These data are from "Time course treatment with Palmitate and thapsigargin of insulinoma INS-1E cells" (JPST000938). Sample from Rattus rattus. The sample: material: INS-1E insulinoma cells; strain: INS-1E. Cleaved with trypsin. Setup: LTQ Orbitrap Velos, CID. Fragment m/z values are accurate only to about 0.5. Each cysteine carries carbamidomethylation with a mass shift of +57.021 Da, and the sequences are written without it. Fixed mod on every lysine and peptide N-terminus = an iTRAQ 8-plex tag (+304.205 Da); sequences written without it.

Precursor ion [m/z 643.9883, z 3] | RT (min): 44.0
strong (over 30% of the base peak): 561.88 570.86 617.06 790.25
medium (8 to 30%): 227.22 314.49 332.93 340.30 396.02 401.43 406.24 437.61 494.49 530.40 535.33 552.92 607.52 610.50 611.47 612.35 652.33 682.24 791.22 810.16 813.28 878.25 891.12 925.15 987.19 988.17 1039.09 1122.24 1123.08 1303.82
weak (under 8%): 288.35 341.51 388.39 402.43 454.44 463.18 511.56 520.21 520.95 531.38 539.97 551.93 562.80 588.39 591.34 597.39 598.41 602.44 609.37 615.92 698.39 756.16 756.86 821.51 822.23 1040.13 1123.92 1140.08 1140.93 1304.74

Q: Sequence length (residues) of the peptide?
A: Residues: 13.

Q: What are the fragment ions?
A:
396.02 y6^2
406.24 b1
520.21 b6^2
530.40 y4
535.33 b2
561.88 b7-18^2
570.86 b7^2
609.37 y5-18
652.33 b8^2
682.24 b3
698.39 y11^2
756.16 b10-18^2
790.25 y6
791.22 y6 13C
810.16 b4
878.25 b12^2
891.12 y7
925.15 b5
1039.09 b6
1040.13 b6 13C

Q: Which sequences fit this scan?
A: TEM(ox)QDNTYPEILR
Estimated confidence: 0.99

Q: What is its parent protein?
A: RNA helicase (Dhx15, D3ZD97, Rattus norvegicus), residues 493 to 505.

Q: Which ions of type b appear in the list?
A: b1, b2, b3, b4, b5, b6, b7, b8 and b12.